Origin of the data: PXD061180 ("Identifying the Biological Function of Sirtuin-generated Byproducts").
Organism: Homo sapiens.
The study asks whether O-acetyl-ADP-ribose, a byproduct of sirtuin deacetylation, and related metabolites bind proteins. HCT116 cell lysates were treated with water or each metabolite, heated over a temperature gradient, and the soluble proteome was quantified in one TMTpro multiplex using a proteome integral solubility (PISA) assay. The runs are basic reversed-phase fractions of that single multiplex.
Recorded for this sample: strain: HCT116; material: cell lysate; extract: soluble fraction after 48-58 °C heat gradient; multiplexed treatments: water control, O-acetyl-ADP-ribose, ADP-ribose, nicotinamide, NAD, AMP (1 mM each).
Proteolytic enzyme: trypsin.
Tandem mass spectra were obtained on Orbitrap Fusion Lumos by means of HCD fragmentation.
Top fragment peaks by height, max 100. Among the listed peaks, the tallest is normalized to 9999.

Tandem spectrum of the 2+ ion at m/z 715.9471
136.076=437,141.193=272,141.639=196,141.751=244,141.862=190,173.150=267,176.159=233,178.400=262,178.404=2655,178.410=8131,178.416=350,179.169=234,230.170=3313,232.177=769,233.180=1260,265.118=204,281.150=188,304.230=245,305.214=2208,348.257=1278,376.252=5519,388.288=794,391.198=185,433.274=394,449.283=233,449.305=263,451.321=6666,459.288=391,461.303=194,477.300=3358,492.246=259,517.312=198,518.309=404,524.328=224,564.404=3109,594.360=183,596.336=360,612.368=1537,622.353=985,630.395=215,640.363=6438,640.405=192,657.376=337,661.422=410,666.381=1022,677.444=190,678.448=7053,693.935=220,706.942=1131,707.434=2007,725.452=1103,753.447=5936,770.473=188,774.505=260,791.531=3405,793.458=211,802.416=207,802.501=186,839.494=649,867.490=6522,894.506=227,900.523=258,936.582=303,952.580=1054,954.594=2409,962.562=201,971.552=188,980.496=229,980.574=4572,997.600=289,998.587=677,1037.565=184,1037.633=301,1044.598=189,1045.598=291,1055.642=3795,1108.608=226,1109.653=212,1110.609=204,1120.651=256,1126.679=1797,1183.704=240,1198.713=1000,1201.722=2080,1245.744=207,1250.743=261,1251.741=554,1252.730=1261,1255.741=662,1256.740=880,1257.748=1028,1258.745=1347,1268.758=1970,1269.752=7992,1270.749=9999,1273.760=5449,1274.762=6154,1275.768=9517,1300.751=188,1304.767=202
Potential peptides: {"[+304.2071]-ATYINLK[+304.2071]": 0.99}
PTMs: a TMTpro tag on the N-terminus and a TMTpro tag on K7 | Chemical formula: C54[13C]14H113N11[15N]4O17 | Calculated monoisotopic mass: 1429.8790 Da | Explained intensity: 48% | Bond coverage: 6 of 6
Assignments: 451.321 = y1; 564.404 = y2; 678.448 = y3; 791.531 = y4; 954.594 = y5; 1055.642 = y6; 376.252 = b1; 477.300 = b2; 640.363 = b3; 753.447 = b4; 867.490 = b5; 980.574 = b6; 661.422 = y3-17; 774.505 = y4-17; 1037.633 = y6-18; 459.288 = b2-18; 622.353 = b3-18; 962.562 = b6-18; 348.257 = a1; 449.305 = a2; 612.368 = a3; 725.452 = a4; 839.494 = a5; 952.580 = a6; 706.942 = parent-18^2; 707.434 = parent-17^2; 265.118 = int TY; 391.198 = int YIN; 492.246 = int TYIN; 136.076 = Y immonium; 305.214 = tag ion